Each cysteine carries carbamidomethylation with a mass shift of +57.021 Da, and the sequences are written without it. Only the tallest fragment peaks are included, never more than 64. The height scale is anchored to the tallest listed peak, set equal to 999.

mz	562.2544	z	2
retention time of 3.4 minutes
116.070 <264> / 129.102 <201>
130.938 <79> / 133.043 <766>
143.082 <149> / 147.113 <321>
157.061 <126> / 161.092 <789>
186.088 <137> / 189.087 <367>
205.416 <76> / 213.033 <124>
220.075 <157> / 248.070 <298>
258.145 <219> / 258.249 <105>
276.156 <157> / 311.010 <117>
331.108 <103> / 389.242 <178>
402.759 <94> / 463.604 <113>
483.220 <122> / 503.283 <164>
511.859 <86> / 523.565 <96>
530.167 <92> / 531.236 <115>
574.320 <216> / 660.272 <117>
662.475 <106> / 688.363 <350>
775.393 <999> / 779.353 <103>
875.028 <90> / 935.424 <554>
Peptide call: TSCSNANLEK (secure, 99%)
Modifications: only the fixed ones
Monoisotopic mass: 1122.4975 Da
Mass error: -2.9 ppm
Fragment ions:
mz,ion
129.10,y1-18
133.04,Imm-C(cam)
147.11,y1
161.09,a2
186.09,internal-NA
189.09,b2
220.08,internal-SC-28
248.07,internal-SC
258.15,y2-18
276.16,y2
331.11,b3-18
389.24,y3
503.28,y4
574.32,y5
688.36,y6
775.39,y7
935.42,y8

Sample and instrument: Cleaved with trypsin. Tandem mass spectra were obtained on Q Exactive.